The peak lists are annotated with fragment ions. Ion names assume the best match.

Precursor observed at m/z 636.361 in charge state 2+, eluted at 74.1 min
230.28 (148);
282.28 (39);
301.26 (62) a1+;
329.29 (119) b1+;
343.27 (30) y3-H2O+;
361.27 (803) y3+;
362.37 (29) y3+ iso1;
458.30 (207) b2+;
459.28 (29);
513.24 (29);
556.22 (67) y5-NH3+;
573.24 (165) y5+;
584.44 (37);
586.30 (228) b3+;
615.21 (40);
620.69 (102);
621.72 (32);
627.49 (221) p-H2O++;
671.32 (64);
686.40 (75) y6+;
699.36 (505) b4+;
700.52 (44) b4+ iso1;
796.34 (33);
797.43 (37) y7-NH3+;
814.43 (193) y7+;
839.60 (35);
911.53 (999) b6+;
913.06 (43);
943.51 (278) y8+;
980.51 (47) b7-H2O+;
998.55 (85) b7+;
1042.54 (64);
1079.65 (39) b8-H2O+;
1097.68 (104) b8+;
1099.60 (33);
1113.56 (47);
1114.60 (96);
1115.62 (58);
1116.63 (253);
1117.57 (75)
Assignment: [TMT6plex]-VEQLPDSVR [confident]
Mods: a TMT 6/10/11-plex tag on the N-terminus; Elemental formula: C52[13C]4H95N14[15N]O18; Theoretical neutral mass: 1270.7084 Da; Bond coverage: 7 of 8; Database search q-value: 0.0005; Protein: Dynein heavy chain 17 (PAPYR_7802, A0ABQ8UEL3); Neutral mass: 1270.707 Da; Order not fixed by the main ion series: P5-D6

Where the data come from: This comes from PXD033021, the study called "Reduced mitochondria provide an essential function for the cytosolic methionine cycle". The sample derives from Paratrimastix pyriformis. Sample conditions: material: cells; tmt channels: differential centrifugation subcellular fractions (LOPIT). Protein digestion was performed with trypsin. MS2 spectra: CID, acquired on Orbitrap Fusion. Fragments were measured at unit resolution, so match them within 0.5 m/z.